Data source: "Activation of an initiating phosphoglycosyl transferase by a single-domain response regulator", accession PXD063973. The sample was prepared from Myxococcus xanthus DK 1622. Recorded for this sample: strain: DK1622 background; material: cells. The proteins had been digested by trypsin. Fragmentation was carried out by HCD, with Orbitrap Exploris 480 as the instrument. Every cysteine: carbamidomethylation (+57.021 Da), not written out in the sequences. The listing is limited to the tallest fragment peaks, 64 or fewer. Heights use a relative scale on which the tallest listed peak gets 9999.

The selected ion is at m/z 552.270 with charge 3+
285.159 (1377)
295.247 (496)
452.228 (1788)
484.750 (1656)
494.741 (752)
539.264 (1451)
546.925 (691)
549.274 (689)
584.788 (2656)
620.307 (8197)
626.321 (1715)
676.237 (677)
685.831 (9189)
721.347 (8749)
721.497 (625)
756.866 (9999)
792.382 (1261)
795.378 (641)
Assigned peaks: 626.32 = y5, 484.75 = y8^2 +GRE, 549.27 = y9^2 +E, 584.79 = y10^2 +A, 620.31 = y11^2 +A, 685.83 = y12^2 +M, 721.35 = y13^2 +A, 756.87 = y14^2 +A, 792.38 = y15^2 +A, 285.16 = b4
Possible peptides: {"AAAAMAAEGREPPQER": "very high"}
Modified residues: none; Elemental formula: C67H111N23O24S; Calculated mass: 1653.7893 Da; Taxon: Myxococcus xanthus